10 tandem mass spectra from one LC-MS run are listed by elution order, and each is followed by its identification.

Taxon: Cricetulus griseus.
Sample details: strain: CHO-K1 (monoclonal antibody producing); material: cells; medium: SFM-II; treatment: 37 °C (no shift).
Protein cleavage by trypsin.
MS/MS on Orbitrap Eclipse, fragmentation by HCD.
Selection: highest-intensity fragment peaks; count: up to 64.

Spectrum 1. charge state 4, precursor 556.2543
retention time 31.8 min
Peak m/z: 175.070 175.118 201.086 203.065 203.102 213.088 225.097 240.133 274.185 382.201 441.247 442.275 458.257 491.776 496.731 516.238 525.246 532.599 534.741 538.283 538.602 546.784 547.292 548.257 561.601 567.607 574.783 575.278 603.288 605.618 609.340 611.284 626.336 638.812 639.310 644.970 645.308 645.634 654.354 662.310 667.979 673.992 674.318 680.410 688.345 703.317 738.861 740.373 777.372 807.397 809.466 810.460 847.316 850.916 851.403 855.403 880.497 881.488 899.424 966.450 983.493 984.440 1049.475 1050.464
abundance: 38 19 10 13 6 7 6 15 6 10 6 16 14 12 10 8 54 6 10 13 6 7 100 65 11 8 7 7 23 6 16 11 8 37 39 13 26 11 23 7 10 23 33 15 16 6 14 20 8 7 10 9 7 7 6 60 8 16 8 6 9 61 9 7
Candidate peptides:
1) DSSTMSHTVAGVGGGDHSHQVR (99%)
Peak labels: a2 at 175.070, y1 at 175.118, b2 at 203.065, y2 at 274.185, y6²⁺ at 382.201, y9²⁺ at 496.731, y10-H2O²⁺ at 516.238, y10²⁺ at 525.246, y16³⁺ at 538.602, y17³⁺ at 567.607, y11²⁺ at 574.783, y12²⁺ at 603.288, y18³⁺ at 611.284, y5 at 626.336, y13²⁺ at 638.812, y13²⁺ iso1 at 639.310, y19³⁺ at 644.970, y19³⁺ iso1 at 645.308, y20³⁺ at 673.992, y14²⁺ at 688.345, y15²⁺ at 738.861, y16²⁺ at 807.397, b8 at 847.316, y17²⁺ at 850.916, y10 at 1049.475

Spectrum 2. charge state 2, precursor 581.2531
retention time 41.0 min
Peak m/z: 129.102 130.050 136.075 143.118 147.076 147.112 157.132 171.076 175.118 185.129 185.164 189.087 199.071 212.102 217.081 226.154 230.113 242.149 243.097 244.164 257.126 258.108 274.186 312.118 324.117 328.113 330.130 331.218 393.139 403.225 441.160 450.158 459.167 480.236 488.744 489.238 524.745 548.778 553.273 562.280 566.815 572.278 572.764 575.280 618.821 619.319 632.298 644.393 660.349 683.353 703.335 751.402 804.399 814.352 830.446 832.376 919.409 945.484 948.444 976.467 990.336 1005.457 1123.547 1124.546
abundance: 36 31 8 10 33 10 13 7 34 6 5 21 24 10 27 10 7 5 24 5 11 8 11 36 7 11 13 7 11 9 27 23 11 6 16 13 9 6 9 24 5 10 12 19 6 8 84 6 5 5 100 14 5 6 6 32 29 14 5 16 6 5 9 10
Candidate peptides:
1) [+42.0106]-AESEAGGDEVR (99%)
Peak labels: y1 at 175.118, internal-ES-CO at 189.087, internal-ES-H2O at 199.071, internal-ES at 217.081, b2 at 243.097, internal-EAG at 258.108, y2 at 274.186, b3-H2O at 312.118, b3 at 330.130, y3 at 403.225, b4-H2O at 441.160, b4 at 459.167, y5 at 575.280, y6 at 632.298, y7 at 703.335, y8 at 832.376, y9 at 919.409

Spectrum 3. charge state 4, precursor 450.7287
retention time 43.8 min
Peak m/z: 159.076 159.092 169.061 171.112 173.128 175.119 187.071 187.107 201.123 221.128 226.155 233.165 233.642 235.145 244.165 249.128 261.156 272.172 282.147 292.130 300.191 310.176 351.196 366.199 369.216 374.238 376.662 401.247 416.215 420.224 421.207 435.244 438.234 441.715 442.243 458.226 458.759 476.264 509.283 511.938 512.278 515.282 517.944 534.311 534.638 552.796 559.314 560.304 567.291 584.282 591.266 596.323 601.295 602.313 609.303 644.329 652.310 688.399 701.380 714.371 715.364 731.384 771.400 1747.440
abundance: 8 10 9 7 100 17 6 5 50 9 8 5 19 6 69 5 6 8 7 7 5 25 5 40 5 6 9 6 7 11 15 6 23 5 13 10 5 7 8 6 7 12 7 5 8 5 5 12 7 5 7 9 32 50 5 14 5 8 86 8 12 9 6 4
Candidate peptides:
1) GIHSVDSSTDIKADINK (90%)
Peak labels: b2 at 171.112, y2 at 261.156, y3 at 374.238, y7²⁺ at 401.247, y8²⁺ at 458.759, b5-H2O at 476.264, y9²⁺ at 509.283, y10²⁺ at 552.796, y5 at 560.304, y11²⁺ at 596.323, b6 at 609.303, y6 at 688.399

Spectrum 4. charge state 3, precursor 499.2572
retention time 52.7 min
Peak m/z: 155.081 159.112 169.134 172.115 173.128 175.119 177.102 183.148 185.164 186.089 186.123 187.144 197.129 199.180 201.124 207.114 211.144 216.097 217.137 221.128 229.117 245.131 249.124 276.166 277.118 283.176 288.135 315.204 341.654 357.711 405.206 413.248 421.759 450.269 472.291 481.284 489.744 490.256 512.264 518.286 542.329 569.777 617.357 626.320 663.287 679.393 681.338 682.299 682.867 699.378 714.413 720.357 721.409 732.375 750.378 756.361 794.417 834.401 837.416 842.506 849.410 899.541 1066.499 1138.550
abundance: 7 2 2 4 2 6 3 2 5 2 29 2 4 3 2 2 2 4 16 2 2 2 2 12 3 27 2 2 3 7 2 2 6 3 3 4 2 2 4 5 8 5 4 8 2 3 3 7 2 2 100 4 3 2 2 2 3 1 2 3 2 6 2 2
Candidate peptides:
1) MLLDSEQHPGQLK (90%)
Peak labels: a2 at 217.137, b2 at 245.131, y9²⁺ at 512.264, y5 at 542.329, y10²⁺ at 569.777, y11²⁺ at 626.320, y6 at 679.393, y12²⁺ at 682.867, y10 at 1138.550

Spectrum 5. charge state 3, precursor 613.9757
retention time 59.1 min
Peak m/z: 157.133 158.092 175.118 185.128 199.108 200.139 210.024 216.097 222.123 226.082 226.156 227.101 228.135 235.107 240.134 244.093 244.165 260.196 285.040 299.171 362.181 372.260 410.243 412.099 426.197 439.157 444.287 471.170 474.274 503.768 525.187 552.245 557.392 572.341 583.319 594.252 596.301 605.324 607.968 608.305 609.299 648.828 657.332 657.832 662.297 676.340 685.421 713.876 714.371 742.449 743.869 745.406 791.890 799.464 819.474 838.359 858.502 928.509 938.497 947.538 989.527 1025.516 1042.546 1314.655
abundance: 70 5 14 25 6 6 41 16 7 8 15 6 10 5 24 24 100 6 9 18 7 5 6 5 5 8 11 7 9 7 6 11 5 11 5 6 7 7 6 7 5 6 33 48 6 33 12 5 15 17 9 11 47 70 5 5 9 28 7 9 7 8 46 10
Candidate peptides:
1) EKPTEEHMIELENLK (90%)
Peak labels: b2-H2O at 240.134, y2 at 260.196, b7²⁺ at 426.197, parent-H2O³⁺ at 607.968, parent-NH3³⁺ at 608.305, y6 at 745.406, y13²⁺ at 791.890, y8 at 989.527
Probable co-eluting peptide: ALNEGGLQSIPK, 2+, precursor 613.83. Ions: b2 at 185.128, y2 at 244.165, b3 at 299.171, y5 at 572.341, y6 at 685.421, y7 at 742.449, y8 at 799.464, y9 at 928.509, y10 at 1042.546

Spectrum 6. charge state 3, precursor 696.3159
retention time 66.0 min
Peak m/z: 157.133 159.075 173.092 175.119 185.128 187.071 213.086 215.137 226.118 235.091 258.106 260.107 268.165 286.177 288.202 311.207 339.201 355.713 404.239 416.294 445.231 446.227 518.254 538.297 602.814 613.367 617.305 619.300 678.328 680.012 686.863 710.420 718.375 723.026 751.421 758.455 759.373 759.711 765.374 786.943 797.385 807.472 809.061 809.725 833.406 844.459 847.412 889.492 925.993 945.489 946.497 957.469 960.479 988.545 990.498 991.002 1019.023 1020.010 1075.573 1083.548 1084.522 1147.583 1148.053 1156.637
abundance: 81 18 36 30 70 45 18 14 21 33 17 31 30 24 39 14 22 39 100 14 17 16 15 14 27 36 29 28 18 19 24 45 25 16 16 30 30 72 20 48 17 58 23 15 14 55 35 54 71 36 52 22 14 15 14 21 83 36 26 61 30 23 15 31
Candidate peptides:
1) AIEDEGGNPDEIEVTAEGNK (90%)
Peak labels: a2 at 157.133, b2 at 185.128, a3 at 286.177, y5 at 518.254, y6 at 619.300, y7 at 718.375, y8 at 847.412

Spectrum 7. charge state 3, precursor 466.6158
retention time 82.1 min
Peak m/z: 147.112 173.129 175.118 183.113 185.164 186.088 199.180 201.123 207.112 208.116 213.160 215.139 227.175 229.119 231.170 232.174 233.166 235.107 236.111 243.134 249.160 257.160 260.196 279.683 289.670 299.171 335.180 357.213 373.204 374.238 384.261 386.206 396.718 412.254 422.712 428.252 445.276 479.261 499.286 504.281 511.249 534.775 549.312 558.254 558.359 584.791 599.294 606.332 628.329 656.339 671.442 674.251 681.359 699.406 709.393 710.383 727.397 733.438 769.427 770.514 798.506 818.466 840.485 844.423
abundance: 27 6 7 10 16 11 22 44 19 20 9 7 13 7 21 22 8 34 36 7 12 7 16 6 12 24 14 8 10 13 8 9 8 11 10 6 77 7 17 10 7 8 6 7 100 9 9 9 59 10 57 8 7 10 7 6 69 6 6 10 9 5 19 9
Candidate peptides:
1) KQELEVLIANIK (99%)
Peak labels: y1 at 147.112, internal-VL-CO at 185.164, internal-AN at 186.088, internal-LI-CO at 199.180, internal-EV-CO at 201.123, internal-VL at 213.160, internal-EL-CO at 215.139, internal-LI at 227.175, internal-EV at 229.119, internal-EL at 243.134, b2 at 257.160, y2 at 260.196, y5²⁺ at 279.683, internal-IAN at 299.171, y3-NH3 at 357.213, y3 at 374.238, b3 at 386.206, internal-LIAN at 412.254, y4-NH3 at 428.252, y4 at 445.276, b4 at 499.286, y5 at 558.359, b5 at 628.329, y6 at 671.442, a6 at 699.406, b6-H2O at 709.393, b6 at 727.397, y7 at 770.514, b7 at 840.485

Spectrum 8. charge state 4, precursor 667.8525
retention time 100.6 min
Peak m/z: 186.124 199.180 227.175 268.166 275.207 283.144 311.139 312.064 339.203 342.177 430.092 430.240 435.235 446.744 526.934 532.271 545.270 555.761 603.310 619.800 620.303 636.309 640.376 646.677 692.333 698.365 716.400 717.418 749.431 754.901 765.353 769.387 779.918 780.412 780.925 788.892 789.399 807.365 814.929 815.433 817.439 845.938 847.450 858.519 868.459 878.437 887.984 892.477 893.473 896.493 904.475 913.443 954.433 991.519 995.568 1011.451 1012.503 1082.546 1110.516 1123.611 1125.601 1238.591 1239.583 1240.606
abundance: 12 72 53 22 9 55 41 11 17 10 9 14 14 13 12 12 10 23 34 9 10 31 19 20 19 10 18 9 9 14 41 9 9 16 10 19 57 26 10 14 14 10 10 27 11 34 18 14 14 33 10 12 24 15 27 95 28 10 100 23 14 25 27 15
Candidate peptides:
1) KGGPSAGDVEAIKNAIANASTLAEVER (90%)
Peak labels: b2 at 186.124, y4 at 532.271, y5 at 603.310, b15²⁺ at 698.365, y6 at 716.400, b16²⁺ at 754.901, b9 at 769.387, y7 at 817.439, b18²⁺ at 847.450, y8 at 904.475, y19-NH3²⁺ at 991.519, b12 at 1082.546
Probable co-eluting peptide: KDPELWGSVLLESNPYR, 3+, precursor 668.34. Ions: y3 at 435.235, y5 at 636.309, y6 at 765.353, y7 at 878.437, b8 at 913.443, b9 at 1012.503, b10 at 1125.601

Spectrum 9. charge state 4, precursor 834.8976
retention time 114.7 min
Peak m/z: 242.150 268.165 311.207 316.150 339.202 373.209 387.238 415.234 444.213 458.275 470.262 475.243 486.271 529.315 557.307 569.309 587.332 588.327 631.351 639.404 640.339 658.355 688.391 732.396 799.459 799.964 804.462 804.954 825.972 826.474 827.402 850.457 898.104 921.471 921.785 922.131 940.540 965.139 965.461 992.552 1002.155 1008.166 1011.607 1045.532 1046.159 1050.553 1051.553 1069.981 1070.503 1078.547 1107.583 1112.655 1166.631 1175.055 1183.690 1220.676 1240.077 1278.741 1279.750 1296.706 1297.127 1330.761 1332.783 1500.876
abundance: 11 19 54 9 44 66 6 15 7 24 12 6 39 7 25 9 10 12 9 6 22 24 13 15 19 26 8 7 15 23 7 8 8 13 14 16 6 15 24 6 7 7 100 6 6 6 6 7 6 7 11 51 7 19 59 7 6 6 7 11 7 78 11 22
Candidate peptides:
1) SDLQMAVLSFEKDDDNNGHIDFITAASNLR (90%)
Peak labels: b3 at 316.150, b4 at 444.213, y6 at 631.351, y7 at 732.396, y26³⁺ at 965.139, y9 at 992.552, y28³⁺ at 1045.532, y10 at 1107.583, y11 at 1220.676, y22²⁺ at 1240.077
Probable co-eluting peptide: GPPLGEGEELVMDEEAYVLYHR, 3+, precursor 835.06. Ions: y3 at 475.243, y4 at 588.327, y6 at 850.457, b11 at 1078.547

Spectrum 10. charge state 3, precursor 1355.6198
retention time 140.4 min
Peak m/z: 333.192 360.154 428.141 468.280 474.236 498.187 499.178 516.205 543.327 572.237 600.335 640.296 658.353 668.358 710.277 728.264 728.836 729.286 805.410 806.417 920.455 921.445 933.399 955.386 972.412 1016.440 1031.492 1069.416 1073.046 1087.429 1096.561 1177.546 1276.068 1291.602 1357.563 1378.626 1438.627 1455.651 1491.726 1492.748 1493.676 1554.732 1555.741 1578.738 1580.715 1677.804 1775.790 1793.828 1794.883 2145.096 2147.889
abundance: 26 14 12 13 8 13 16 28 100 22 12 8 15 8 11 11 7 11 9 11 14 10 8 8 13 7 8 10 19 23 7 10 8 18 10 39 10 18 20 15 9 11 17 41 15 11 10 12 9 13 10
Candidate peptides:
1) QNSDAPDPFDPTAVVAEFENQDVSLSNEQDFDPLWK (90%)
Peak labels: y2 at 333.192, internal-DPF at 360.154, b4-NH3 at 428.141, internal-PTAVV at 468.280, b5-H2O at 498.187, b5-NH3 at 499.178, b5 at 516.205, y4 at 543.327, internal-PDPFD at 572.237, y5 at 658.353, b7-H2O at 710.277, y6 at 805.410, y7 at 920.455, b9-NH3 at 955.386, b9 at 972.412, y8-NH3 at 1031.492, b10-H2O at 1069.416, b10 at 1087.429, y9 at 1177.546, y10 at 1291.602, y11 at 1378.626, b14-NH3 at 1438.627, b14 at 1455.651, y12 at 1491.726, b15 at 1554.732, b15 iso1 at 1555.741, y13 at 1578.738, y14 at 1677.804, y15-NH3 at 1775.790